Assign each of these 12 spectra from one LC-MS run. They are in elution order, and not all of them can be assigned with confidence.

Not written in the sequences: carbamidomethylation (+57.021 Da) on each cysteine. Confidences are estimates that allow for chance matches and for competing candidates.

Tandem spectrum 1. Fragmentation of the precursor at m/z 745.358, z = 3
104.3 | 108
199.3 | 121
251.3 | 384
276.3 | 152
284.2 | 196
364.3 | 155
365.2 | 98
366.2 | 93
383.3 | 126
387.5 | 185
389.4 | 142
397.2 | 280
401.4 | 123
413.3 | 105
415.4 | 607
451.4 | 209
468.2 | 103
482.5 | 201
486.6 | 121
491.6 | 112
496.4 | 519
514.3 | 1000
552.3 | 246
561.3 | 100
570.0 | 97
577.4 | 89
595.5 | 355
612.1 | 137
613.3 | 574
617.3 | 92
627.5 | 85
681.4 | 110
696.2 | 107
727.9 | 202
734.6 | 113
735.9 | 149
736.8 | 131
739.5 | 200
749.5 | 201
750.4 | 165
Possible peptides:
- LHISPSNMTNQNTNEYLEK picked at isotope +1 - moderate, 80%
- none of these - very weak, 20%
Explained peaks: 276.3 y2 +EK, 389.4 y3 +L, 552.3 y4 +Y, 681.4 y5 +E, 570.0 y9^2, 251.3 b2 +LH, 364.3 b3 +I, 451.4 b4 +S, 749.5 b7 +PSN, 491.6 b9^2 +MT, 482.5 b9-18^2

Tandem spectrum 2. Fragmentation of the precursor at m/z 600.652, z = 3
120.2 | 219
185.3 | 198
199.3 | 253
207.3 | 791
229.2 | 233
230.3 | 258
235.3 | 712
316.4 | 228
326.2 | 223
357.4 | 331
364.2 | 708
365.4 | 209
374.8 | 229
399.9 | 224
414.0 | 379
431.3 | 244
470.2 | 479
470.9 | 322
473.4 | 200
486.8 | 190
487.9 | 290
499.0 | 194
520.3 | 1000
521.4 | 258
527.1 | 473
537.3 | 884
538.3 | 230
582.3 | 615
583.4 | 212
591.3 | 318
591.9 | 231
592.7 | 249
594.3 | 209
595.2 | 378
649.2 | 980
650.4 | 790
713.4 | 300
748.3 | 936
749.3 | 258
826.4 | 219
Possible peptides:
- TSPQQK(carb)LIIVEGCQR - weak, 55%
- (carb)-TSPQQKLIIVEGCQR - very weak, 30%
- none of these - very weak, 15%
Explained peaks (best match): 520.3 y4, 649.2 y5 +E, 748.3 y6 +V, 374.8 y6^2, 431.3 y7^2 +I, 487.9 y8^2 +I, 713.4 b6, 357.4 b6^2, 826.4 b7 +L, 414.0 b7^2, 470.2 b8^2 +I, 527.1 b9^2 +I, 521.4 y4 iso1, 749.3 y6 iso1

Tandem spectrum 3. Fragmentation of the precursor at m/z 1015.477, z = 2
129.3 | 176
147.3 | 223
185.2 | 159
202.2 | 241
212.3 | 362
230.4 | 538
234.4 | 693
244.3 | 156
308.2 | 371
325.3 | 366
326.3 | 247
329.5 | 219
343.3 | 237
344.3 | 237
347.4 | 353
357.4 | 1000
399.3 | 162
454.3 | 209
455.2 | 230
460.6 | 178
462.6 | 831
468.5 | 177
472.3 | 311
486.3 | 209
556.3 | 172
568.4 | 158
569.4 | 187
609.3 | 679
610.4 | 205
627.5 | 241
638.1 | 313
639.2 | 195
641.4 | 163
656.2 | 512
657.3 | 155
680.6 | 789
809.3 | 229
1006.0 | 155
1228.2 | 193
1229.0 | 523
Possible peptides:
- QTIENSQGAYQEAFDISK picked at isotope +1 - moderate, 75%
- QTIENSQ(deam)GAYQEAFDISK - very weak, 10%
- none of these - very weak, 15%
Protein match: 14-3-3 protein theta (Ywhaq, P68254); Location: 140-157
Explained peaks (best match): 147.3 y1 +K, 234.4 y2 +S, 347.4 y3 +I, 462.6 y4 +D, 609.3 y5 +F, 680.6 y6 +A, 809.3 y7 +E, 1229.0 y11, 230.4 b2 +QT, 343.3 b3 +I, 472.3 b4 +E, 129.3 y1-18, 329.5 y3-18, 212.3 b2-18, 325.3 b3-18, 454.3 b4-18, 455.2 b4-17, 568.4 b5-18, 569.4 b5-17, 202.2 a2, 1006.0 precursor-18^2, 610.4 y5 iso1

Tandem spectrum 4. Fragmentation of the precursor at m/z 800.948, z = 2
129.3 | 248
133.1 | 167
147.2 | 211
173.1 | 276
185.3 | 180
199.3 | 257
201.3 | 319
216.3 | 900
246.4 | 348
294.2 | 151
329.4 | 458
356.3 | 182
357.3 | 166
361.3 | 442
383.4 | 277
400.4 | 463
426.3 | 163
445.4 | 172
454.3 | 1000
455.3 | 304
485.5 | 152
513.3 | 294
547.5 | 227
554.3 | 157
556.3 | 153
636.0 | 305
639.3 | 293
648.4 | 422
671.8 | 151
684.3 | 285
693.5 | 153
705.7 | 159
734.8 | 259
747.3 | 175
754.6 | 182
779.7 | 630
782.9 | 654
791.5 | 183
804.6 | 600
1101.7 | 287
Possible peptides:
- SQIALK(carb)LGVTADDVK - strong, 90%
PTMs: carbamylation on K6; Theoretical neutral mass: 1599.8832 Da; Protein match: Malate dehydrogenase, cytoplasmic (Mdh1, P14152); Location: 165-179
Explained peaks: 147.2 y1 +K, 246.4 y2 +V, 361.3 y3 +D, 547.5 y5 +AD, 648.4 y6 +T, 747.3 y7 +V, 804.6 y8 +G, 693.5 y13^2, 216.3 b2 +SQ, 329.4 b3 +I, 400.4 b4 +A, 513.3 b5 +L, 129.3 y1-18, 199.3 b2-17, 383.4 b4-17, 779.7 b7-18, 485.5 a5

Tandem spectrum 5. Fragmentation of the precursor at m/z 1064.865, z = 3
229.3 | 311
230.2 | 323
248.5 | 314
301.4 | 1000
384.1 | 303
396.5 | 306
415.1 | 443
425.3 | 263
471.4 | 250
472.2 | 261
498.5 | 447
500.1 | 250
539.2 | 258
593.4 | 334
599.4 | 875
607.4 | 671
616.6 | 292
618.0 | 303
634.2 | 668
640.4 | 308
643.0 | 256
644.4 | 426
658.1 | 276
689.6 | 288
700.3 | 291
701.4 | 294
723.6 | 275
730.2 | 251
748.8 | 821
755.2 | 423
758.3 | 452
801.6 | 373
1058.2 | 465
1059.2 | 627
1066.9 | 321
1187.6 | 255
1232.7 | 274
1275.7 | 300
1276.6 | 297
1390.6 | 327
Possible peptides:
- IDGGAGGDSGVLLTAQ(deam)TITSESASTTTTTHITK - weak, 45%
- IDGGAGGDSGVLLTAQTITSESASTTTTTHITK picked at isotope +1 - very weak, 25%
- none of these - very weak, 30%
Explained peaks (best match): 248.5 y2 +TK, 498.5 y4 +HI, 599.4 y5 +T, 700.3 y6 +T, 801.6 y7 +T, 689.6 y13^2, 1275.7 y25^2, 1390.6 y28^2 +GGD, 229.3 b2 +ID, 471.4 b6, 643.0 b15^2, 758.3 b17^2 +Q(deam)T, 1187.6 b26-18^2, 1059.2 precursor-18^3

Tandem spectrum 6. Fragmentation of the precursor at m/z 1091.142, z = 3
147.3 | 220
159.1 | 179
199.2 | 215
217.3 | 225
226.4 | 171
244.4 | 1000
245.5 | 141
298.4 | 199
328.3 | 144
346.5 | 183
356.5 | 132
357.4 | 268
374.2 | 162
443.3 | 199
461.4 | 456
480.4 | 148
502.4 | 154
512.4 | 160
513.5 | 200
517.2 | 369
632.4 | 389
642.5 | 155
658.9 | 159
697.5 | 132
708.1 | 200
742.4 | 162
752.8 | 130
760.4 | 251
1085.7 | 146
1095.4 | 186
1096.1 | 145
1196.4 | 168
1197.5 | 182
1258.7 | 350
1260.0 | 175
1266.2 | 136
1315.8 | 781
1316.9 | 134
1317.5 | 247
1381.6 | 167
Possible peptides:
- ESESSDHPPMVSEEDISVGYSTFQDCLPK picked at isotope +1 - strong, 90%
PTMs: only the fixed ones; Theoretical neutral mass: 3269.4017 Da; Protein match: Ankyrin-2 (Ank2, Q8C8R3); Location: 3653-3681
Explained peaks: 147.3 y1 +K, 244.4 y2 +P, 357.4 y3 +L, 517.2 y4 +C, 632.4 y5 +D, 760.4 y6 +Q, 1258.7 y10, 1315.8 y11 +G, 708.1 y12^2 +V, 217.3 b2 +ES, 346.5 b3 +E, 1196.4 b11, 642.5 b12^2 +S, 226.4 y2-18, 199.2 b2-18, 328.3 b3-18, 502.4 b5-18, 1316.9 y11 iso1

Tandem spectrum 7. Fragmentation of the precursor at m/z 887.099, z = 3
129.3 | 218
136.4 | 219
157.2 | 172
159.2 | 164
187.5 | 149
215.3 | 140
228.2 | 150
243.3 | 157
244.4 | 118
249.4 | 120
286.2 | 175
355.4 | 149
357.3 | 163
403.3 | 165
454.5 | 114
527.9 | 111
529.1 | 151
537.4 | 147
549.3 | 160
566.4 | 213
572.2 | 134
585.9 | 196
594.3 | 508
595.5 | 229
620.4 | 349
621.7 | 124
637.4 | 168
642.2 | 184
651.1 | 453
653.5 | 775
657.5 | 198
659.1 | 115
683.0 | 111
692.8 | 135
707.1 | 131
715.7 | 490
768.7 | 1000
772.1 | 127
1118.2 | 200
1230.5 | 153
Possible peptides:
- GIIQHAPNLENIELYWN(deam)SYNNR - very strong, 98%
PTMs: deamidation on N17; Theoretical neutral mass: 2658.2827 Da; Protein match: Protein NDRG2 (Ndrg2, Q9QYG0); Location: 219-240
Explained peaks: 403.3 y3 +NNR, 566.4 y4 +Y, 653.5 y5 +S, 768.7 y6 +N(deam), 1230.5 y9 +LYW, 620.4 b6, 537.4 b10^2, 594.3 b11^2 +N, 651.1 b12^2 +I, 715.7 b13^2 +E, 772.1 b14^2 +L, 157.2 y1-18, 642.2 b12-18^2, 549.3 b5 or y4-17, 159.2 immonium W

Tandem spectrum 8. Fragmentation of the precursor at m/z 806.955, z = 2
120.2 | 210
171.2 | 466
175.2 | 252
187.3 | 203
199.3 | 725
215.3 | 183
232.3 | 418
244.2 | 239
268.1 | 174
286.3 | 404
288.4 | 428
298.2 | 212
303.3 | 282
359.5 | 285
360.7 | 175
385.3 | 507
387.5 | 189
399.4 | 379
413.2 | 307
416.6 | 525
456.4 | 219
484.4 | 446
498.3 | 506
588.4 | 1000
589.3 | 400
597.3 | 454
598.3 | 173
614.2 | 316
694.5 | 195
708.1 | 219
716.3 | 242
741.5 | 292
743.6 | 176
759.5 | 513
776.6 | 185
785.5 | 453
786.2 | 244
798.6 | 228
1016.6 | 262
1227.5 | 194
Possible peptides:
- VVVDALSGLK(carb)GDLAGR - strong, 90%
PTMs: carbamylation on K10; Theoretical neutral mass: 1611.8944 Da
Explained peaks: 175.2 y1 +R, 232.3 y2 +G, 303.3 y3 +A, 588.4 y6 +GDL, 759.5 y7 +K(carb), 1016.6 y10 +SGL, 708.1 y14^2, 199.3 b2 +VV, 298.2 b3 +V, 413.2 b4 +D, 484.4 b5 +A, 597.3 b6 +L, 741.5 b8 +SG, 171.2 a2, 456.4 a5, 589.3 y6 iso1, 598.3 b6 iso1

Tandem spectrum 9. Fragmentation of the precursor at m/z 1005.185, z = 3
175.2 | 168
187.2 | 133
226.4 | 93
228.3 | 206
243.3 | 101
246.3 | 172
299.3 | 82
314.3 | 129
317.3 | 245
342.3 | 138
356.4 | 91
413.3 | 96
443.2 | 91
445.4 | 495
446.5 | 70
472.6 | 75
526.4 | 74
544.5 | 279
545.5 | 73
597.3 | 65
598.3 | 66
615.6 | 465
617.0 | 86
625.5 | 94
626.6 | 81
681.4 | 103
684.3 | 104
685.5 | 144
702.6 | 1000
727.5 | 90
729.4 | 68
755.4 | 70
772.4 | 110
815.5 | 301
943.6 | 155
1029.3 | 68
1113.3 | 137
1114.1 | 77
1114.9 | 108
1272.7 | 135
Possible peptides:
- VQNTSLEAIVQNASSDNQGIQLSAVQAAR picked at isotope +1 - moderate, 75%
- none of these - very weak, 25%
Explained peaks: 175.2 y1 +R, 246.3 y2 +A, 317.3 y3 +A, 445.4 y4 +Q, 544.5 y5 +V, 615.6 y6 +A, 702.6 y7 +S, 815.5 y8 +L, 943.6 y9 +Q, 472.6 y9^2, 1029.3 y20^2, 228.3 b2 +VQ, 342.3 b3 +N, 443.2 b4 +T, 299.3 y3-18, 526.4 y5-18, 597.3 y6-18, 598.3 y6-17, 684.3 y7-18, 625.5 b6-18, 755.4 b7-17, 314.3 a3, 772.4 b7 or b15^2, 446.5 y4 iso1, 545.5 y5 iso1

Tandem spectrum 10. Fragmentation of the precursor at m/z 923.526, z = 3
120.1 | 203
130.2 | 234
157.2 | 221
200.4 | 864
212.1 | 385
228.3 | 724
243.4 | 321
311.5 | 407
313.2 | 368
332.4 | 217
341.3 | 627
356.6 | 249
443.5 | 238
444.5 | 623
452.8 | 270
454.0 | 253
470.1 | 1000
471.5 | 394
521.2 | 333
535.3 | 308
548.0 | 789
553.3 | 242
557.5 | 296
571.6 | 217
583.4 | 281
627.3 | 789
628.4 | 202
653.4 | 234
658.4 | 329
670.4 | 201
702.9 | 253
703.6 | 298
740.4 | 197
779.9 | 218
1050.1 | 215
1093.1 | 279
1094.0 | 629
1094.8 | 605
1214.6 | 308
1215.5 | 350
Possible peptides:
- NLLEISGPETVPLPNVPSVALPSKPAK picked at isotope +1 - moderate, 65%
- NLLEISGPETVPLPN(deam)VPSVALPSKPAK - very weak, 15%
- none of these - very weak, 20%
Protein match: Charged multivesicular body protein 4b (Chmp4b, Q9D8B3); Location: 179-205
Explained peaks (best match): 443.5 y4, 627.3 y6 +PS, 740.4 y7 +L, 548.0 y11^2, 702.9 y14^2 +PNV, 1093.1 y22^2, 1214.6 y24^2 +EI, 228.3 b2 +NL, 341.3 b3 +L, 470.1 b4 +E, 583.4 b5 +I, 670.4 b6 +S, 130.2 y1-17, 653.4 b6-17, 313.2 a3, 200.4 a2 or y2-18, 628.4 y6 iso1

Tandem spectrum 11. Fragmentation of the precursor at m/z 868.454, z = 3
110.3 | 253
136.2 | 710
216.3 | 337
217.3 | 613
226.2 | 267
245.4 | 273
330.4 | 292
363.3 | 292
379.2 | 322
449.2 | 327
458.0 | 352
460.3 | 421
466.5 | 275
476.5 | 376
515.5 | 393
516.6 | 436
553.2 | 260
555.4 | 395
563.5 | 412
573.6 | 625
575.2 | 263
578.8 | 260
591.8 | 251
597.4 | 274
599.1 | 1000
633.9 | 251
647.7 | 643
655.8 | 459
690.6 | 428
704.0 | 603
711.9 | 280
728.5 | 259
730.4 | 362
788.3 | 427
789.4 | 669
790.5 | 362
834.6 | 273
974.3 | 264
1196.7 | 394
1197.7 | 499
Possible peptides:
- Q(deam)NHPLPFPPPPALPFYPASVYPR - very weak, 35%
- QNHPLPFPPPPALPFYPASVYPR picked at isotope +1 - very weak, 25%
- QN(deam)HPLPFPPPPALPFYPASVYPR - very weak, 5%
- none of these - very weak, 35%
Explained peaks (best match): 789.4 y7, 1196.7 y10 +PFY, 599.1 y10^2, 655.8 y11^2 +L, 788.3 y14^2 +PPA, 515.5 b9^2, 647.7 b12^2 +PPA, 226.2 b2-18, 363.3 b3-18, 460.3 b4-18, 216.3 a2, 110.3 immonium H, 136.2 immonium Y, 790.5 y7 iso1

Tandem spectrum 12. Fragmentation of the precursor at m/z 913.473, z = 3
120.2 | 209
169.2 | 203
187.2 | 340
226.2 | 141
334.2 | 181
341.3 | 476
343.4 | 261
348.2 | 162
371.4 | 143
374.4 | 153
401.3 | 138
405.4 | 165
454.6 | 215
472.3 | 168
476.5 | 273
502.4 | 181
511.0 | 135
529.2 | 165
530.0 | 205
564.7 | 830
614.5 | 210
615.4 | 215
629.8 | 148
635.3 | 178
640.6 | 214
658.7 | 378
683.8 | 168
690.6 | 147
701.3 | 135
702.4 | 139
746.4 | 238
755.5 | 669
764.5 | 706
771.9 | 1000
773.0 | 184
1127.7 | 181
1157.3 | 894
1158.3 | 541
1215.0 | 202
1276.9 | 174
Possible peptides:
- APPPLPPVYSMETETPTAEDIQLLK picked at isotope +1 - weak, 50%
- none of these - weak, 50%
Explained peaks: 187.2 y3^2 +LLK, 614.5 y5 +IQ, 1127.7 y10, 564.7 y10^2, 169.2 b2 +AP, 476.5 b5 +PPL, 640.6 b12^2, 755.5 b14^2 +TE, 746.4 b14-18^2

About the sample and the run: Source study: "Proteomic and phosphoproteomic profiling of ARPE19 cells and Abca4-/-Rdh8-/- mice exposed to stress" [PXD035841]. Species in the dataset: Homo sapiens and Mus musculus. Conditions of this sample: genotype: Abca4-/-Rdh8-/- double knockout; material: retina. Digestion of the proteins employed trypsin. Acquisition: HCD on Orbitrap Fusion Lumos. Fragments were measured at unit resolution, so match them within 0.5 m/z.